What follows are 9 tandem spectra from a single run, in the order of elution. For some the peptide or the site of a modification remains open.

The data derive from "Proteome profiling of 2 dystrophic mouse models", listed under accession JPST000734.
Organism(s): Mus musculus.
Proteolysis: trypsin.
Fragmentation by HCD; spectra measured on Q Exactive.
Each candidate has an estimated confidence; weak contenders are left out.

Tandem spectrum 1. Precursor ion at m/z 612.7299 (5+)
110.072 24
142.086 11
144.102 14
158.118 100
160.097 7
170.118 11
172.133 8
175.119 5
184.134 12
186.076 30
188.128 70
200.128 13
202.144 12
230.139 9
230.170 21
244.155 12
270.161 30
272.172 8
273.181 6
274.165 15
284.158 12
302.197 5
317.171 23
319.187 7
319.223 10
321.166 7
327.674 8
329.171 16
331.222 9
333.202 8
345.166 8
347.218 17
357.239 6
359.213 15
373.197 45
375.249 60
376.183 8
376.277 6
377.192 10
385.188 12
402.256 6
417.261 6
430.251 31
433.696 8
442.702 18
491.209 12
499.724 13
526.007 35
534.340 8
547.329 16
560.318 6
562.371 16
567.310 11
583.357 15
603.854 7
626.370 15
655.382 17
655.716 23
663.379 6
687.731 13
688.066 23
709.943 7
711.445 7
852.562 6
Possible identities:
1) [TMT6plex]-EAHSDDNPSEGDGAVK[TMT6plex]K[TMT6plex]EEK[TMT6plex] picked at isotope +1 (prob. 99%)
Formula: C118[13C]16H216N30[15N]4O46
Theoretical neutral mass: 3057.6026 Da
Explained intensity: 36%
Precursor neutral mass: 3058.613 Da (M+1 peak)
Peak labels:
526.007 → y8^3
430.251 → b2
110.072 → Imm-H
655.716 → y12^3 13C
688.066 → y13^3 13C
230.170 → tag ion
442.702 → b6^2
655.382 → y12^3
626.370 → y11^3
359.213 → b1
583.357 → y10^3
687.731 → y13^3
499.724 → b7^2
284.158 → b3^2
491.209 → b7-NH3^2
244.155 → y2-H2O^2
385.188 → b5^2
567.310 → b3
331.222 → a1
327.674 → b4^2
433.696 → b6-H2O^2
376.183 → b5-H2O^2
402.256 → a2
376.277 → y1

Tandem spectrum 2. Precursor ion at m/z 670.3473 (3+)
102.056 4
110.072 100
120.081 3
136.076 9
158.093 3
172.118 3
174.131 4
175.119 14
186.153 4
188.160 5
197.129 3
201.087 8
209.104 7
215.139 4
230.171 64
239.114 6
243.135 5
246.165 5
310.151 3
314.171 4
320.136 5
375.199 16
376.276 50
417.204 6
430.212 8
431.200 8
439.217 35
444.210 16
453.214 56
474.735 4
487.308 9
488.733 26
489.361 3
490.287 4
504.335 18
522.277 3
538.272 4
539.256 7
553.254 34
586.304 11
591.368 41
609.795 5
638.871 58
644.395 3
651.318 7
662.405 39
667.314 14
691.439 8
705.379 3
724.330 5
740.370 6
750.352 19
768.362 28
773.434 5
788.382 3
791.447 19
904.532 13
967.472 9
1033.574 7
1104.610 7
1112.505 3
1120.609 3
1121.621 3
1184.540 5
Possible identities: unknown
Precursor neutral mass: 2008.020 Da

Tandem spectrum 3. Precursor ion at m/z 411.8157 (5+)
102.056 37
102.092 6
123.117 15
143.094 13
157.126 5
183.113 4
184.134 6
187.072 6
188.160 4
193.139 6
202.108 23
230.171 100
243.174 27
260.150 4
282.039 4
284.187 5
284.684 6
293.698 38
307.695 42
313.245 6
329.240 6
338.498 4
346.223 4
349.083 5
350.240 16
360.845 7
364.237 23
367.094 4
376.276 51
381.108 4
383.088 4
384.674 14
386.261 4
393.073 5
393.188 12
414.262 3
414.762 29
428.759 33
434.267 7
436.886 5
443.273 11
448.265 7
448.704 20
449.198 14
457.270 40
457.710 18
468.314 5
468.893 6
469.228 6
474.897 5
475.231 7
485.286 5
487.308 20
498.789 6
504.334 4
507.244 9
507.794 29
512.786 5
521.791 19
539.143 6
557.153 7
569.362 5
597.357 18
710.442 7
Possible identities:
1) [TMT6plex]-VRELEGEVENEQK[TMT6plex], carrying a calcium ion in place of two protons (+37.947 Da) at an undetermined site (prob. 90%)
Precursor neutral mass: 2054.042 Da
Peak labels:
230.171 → tag ion
376.276 → y1
307.695 → b3^2
457.270 → b6^2
102.056 → Imm-E
428.759 → b5^2
243.174 → b2^2
364.237 → b4^2
487.308 → y2-NH3
448.704 → y5-H2O^2
521.791 → b7^2
597.357 → b3-NH3
457.710 → y5^2
449.198 → y5-NH3^2
384.674 → y4-NH3^2
393.188 → y4^2
507.244 → y6^2
710.442 → b4-NH3
448.265 → b6-H2O^2
539.143 → internal-ENE[Cation:Ca]Q
329.240 → b1
187.072 → internal-EG
468.314 → b2-NH3
512.786 → b7-H2O^2
504.334 → y2
282.039 → internal-NE[Cation:Ca]

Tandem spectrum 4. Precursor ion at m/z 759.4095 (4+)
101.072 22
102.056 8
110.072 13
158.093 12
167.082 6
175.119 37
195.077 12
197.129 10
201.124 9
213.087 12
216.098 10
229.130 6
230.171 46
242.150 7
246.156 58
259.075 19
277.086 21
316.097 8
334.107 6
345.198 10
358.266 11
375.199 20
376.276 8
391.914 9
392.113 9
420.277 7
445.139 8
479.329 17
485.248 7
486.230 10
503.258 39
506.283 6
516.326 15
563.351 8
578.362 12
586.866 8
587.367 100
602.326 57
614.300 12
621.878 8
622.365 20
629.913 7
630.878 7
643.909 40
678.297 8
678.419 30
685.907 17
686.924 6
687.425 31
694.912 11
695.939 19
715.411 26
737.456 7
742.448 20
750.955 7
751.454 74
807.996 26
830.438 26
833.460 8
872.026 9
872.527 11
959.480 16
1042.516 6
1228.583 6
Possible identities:
1) [TMT6plex]-KK[TMT6plex]LETDISQIQGEM[Oxidation]EDIVQEAR (prob. 98%)
Formula: C123[13C]8H222N32[15N]2O45S
Theoretical neutral mass: 3033.6058 Da
Explained intensity: 77%
Precursor neutral mass: 3033.609 Da
Peak labels:
587.367 → b6^2
751.454 → b9^2
246.156 → y2
602.326 → y5
230.171 → tag ion
643.909 → b7^2
503.258 → y4
175.119 → y1
687.425 → b8^2
678.419 → b8-H2O^2
715.411 → y6
830.438 → y7
807.996 → b10^2
101.072 → Imm-Q
277.086 → internal-EM[Oxidation]
375.199 → y3
742.448 → b9-H2O^2
259.075 → internal-EM[Oxidation]-H2O
479.329 → b4^2
959.480 → y8
158.093 → y1-NH3
578.362 → b6-H2O^2
872.527 → b11^2 13C
358.266 → b1
216.098 → internal-SQ
486.230 → y4-NH3
391.914 → b6^3
392.113 → internal-M[Oxidation]ED
201.124 → internal-IS
872.026 → b11^2
102.056 → Imm-E
316.097 → internal-GEM[Oxidation]-H2O
242.150 → internal-QI
485.248 → y4-H2O
334.107 → internal-GEM[Oxidation]
1228.583 → y11-CH4SO
1042.516 → y9-CH4SO
229.130 → y2-NH3

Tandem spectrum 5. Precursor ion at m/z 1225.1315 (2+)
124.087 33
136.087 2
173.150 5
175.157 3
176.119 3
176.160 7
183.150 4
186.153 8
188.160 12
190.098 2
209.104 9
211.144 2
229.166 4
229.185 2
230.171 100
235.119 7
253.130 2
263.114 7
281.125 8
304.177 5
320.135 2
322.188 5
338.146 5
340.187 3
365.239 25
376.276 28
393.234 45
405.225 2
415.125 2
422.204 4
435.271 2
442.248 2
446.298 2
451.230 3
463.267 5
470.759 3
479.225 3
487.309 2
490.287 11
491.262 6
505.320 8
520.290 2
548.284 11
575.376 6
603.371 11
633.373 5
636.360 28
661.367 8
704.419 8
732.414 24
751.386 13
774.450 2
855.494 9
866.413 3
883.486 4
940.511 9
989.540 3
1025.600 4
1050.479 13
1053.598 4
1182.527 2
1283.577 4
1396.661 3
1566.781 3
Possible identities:
1) [TMT6plex]-YPIE[Methyl]HGIITNW[Oxidation]DDMEK[TMT6plex] (prob. 90%)
Formula: C105[13C]8H171N23[15N]2O33S
Theoretical neutral mass: 2448.2401 Da
Explained intensity: 65%
Precursor neutral mass: 2448.248 Da
Peak labels:
230.171 → tag ion
393.234 → b1
376.276 → y1
636.360 → y3
365.239 → a1
1050.479 → y6-H2O
751.386 → y4
603.371 → b3
548.284 → internal-PIE[Methyl]HG
490.287 → b2
855.494 → a5
940.511 → b6
661.367 → internal-PIE[Methyl]HGI
505.320 → y2
575.376 → a3
491.262 → internal-PIE[Methyl]H
338.146 → internal-E[Methyl]HG
883.486 → b5
1053.598 → b7
1283.577 → y8
1025.600 → a7
866.413 → y5
1566.781 → y11
1396.661 → y9
451.230 → internal-IE[Methyl]HG
320.135 → internal-E[Methyl]HG-H2O
1182.527 → y7
487.309 → y2-H2O

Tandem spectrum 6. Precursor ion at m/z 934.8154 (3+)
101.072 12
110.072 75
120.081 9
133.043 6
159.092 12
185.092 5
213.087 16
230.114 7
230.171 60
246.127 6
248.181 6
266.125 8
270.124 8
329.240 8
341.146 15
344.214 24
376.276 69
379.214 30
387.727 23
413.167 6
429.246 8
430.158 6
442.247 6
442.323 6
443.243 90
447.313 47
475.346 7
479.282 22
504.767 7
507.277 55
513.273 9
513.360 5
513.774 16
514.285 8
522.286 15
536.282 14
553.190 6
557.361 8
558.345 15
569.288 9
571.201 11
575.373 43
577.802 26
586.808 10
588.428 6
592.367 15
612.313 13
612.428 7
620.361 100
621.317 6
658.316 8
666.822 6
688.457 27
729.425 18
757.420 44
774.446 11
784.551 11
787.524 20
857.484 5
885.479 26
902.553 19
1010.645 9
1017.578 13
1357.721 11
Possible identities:
1) [TMT6plex]-NYLHQWTC[Carbamidomethyl]LPDQN[Deamidated]DVIQAK[TMT6plex] (prob. 98%)
Formula: C119[13C]8H194N30[15N]2O37S
Theoretical neutral mass: 2801.4212 Da
Explained intensity: 80%
Precursor neutral mass: 2801.424 Da
Peak labels:
620.361 → b3
443.243 → b5^2
110.072 → Imm-H
376.276 → y1
230.171 → tag ion
507.277 → b2
447.313 → y2
757.420 → b4
575.373 → y3
379.214 → b4^2
688.457 → y4
577.802 → b7-H2O^2
885.479 → b5
344.214 → b1
479.282 → a2
787.524 → y5
902.553 → y6
729.425 → a4
213.087 → internal-PD
341.146 → internal-PDQ
592.367 → a3
558.345 → y3-NH3
536.282 → b6^2
1017.578 → y7
159.092 → Imm-W
101.072 → Imm-Q
571.201 → internal-PDQN[Deamidated]D
1357.721 → y10
586.808 → b7^2
266.125 → internal-HQ
658.316 → b8-NH3^2
557.361 → y3-H2O
133.043 → Imm-C(cam)
666.822 → b8^2
857.484 → a5
185.092 → internal-PD-CO

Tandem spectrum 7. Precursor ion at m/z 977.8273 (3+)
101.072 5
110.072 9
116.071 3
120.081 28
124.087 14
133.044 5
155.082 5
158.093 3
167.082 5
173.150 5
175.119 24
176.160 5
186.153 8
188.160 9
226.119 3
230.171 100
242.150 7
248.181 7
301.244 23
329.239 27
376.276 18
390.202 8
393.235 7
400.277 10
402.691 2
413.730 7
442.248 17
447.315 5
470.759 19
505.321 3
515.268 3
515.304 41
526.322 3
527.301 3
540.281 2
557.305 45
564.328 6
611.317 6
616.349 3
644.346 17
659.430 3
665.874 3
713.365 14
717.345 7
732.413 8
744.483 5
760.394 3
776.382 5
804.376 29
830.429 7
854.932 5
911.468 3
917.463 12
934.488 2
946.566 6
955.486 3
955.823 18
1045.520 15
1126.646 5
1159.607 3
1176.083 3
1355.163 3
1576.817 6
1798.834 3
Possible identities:
1) [TMT6plex]-VADEC[Carbamidomethyl]IQIM[Oxidation]GGMGFMK[TMT6plex]EPGVER picked at isotope +3 (prob. 35%)
2) [TMT6plex]-VADEC[Carbamidomethyl]IQIMGGM[Oxidation]GFMK[TMT6plex]EPGVER picked at isotope +3 (prob. 30%)
3) [TMT6plex]-VADEC[Carbamidomethyl]IQIMGGMGFM[Oxidation]K[TMT6plex]EPGVER picked at isotope +3 (prob. 25%)
Same sequence; the site is what is uncertain.
Precursor neutral mass: 2930.460 Da (M+3 peak)
Peak labels (first sequence):
230.171 → tag ion
557.305 → y5
515.304 → b3
804.376 → b5
120.081 → Imm-F
329.239 → b1
175.119 → y1
301.244 → a1
955.823 → precursor-CH4SO^3 13C
644.346 → b4
1045.520 → b7
917.463 → b6
400.277 → b2
242.150 → internal-IQ
133.044 → Imm-C(cam)
101.072 → Imm-Q
155.082 → internal-PG
776.382 → a5
955.486 → precursor-CH4SO^3
515.268 → internal-C[Carbamidomethyl]IQI
616.349 → a4
158.093 → y1-NH3
540.281 → y5-NH3

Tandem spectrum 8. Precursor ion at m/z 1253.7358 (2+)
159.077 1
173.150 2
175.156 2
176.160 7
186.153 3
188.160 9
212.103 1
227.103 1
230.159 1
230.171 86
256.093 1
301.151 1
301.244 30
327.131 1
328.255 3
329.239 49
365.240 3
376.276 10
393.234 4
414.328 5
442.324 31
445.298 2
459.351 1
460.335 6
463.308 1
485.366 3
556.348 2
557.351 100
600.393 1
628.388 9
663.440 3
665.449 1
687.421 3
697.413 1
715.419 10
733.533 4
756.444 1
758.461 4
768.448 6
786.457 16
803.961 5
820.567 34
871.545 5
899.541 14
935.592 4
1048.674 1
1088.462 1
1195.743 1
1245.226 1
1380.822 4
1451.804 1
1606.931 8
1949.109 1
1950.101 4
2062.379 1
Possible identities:
1) [TMT6plex]-VLN[Deamidated]ASAIPEGQFIDSK[TMT6plex]K[TMT6plex] picked at isotope +1 (prob. 90%)
Formula: C105[13C]12H192N23[15N]3O33
Theoretical neutral mass: 2504.4459 Da
Explained intensity: 88%
Precursor neutral mass: 2505.457 Da (M+1 peak)
Peak labels:
557.351 → b3
230.171 → tag ion
329.239 → b1
820.567 → y3
442.324 → b2
301.244 → a1
786.457 → b6
899.541 → b7
715.419 → b5
376.276 → y1
628.388 → b4
1606.931 → y10
768.448 → b6-H2O
414.328 → a2
871.545 → a7
803.961 → y10^2
935.592 → y4
758.461 → a6
1950.101 → y14 13C
733.533 → y2
1380.822 → y8
687.421 → a5
445.298 → internal-SK[TMT6plex]
1949.109 → y14
1195.743 → y6
1048.674 → y5
697.413 → b5-H2O
600.393 → a4
227.103 → internal-PE
159.077 → internal-AS

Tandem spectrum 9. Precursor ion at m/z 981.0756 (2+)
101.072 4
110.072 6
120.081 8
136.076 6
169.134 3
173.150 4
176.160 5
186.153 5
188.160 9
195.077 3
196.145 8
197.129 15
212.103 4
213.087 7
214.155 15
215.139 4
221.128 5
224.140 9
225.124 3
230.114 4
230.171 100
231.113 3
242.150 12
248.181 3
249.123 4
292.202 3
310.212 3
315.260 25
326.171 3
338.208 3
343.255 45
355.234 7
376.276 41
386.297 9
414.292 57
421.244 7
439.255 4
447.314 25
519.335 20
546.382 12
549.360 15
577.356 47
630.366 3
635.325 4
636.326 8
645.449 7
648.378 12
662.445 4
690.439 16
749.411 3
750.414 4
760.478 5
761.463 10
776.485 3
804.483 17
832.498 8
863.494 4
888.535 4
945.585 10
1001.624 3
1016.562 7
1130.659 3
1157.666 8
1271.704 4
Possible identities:
1) [TMT6plex]-LAYINPDLALEE[Methyl]K[TMT6plex] (prob. 90%)
Formula: C85[13C]8H151N17[15N]2O26
Theoretical neutral mass: 1960.1287 Da
Explained intensity: 66%
Precursor neutral mass: 1960.137 Da
Peak labels:
230.171 → tag ion
414.292 → b2
577.356 → b3
343.255 → b1
376.276 → y1
315.260 → a1
519.335 → y2
804.483 → b5
690.439 → b4
549.360 → a3
648.378 → y3
761.463 → y4
945.585 → y6
386.297 → a2
832.498 → y5
1157.666 → y8
1016.562 → b7
213.087 → internal-PD
136.076 → Imm-Y
662.445 → a4
1271.704 → y9
212.103 → internal-NP
326.171 → internal-PDL
776.485 → a5
630.366 → y3-H2O